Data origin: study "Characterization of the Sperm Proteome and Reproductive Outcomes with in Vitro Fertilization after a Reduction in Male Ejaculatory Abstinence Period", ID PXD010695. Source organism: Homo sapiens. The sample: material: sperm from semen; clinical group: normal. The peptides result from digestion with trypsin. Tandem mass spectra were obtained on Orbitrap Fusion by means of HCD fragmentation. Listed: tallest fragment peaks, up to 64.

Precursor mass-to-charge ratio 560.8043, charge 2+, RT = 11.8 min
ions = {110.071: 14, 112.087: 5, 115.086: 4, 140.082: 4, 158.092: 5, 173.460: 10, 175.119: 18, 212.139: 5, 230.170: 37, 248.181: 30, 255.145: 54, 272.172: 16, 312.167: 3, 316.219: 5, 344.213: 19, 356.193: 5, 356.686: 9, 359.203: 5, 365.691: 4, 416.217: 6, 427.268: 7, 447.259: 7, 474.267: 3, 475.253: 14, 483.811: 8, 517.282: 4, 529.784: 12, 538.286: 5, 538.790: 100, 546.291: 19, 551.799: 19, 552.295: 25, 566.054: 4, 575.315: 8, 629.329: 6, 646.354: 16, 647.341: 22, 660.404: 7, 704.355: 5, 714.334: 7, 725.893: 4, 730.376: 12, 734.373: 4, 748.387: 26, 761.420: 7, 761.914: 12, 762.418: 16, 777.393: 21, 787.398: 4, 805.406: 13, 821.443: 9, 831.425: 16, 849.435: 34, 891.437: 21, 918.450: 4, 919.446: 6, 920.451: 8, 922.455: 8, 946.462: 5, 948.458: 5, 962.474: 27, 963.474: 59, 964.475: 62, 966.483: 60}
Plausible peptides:
1) (+229.16)-NMATTTPR: 99%
Calculated mass: 1119.5909 Da
Intensity explained: 42%
Bonds covered: 7 of 7
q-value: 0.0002
Protein's organism: Homo sapiens
Precursor neutral mass: 1119.594 Da
Identified fragments:
y1 +R 175.119
y2 +P 272.172
y4 +TT 474.267
y5 +T 575.315
y6 +A 646.354
y7 +M 777.393
b1 +(+229.16)-N 344.213
b2 +M 475.253
b3 +A 546.291
b4 +T 647.341
b5 +T 748.387
b6 +T 849.435
y1-NH3 158.092
y2-NH3 255.145
y3-NH3 356.193
b4-H2O 629.329
b5-H2O 730.376
b6-H2O 831.425
a1 316.219
a2 447.259
a6 821.443
precursor-H2O^2 551.799
precursor-NH3^2 552.295
imm R-NH3 112.087
tag ion 230.170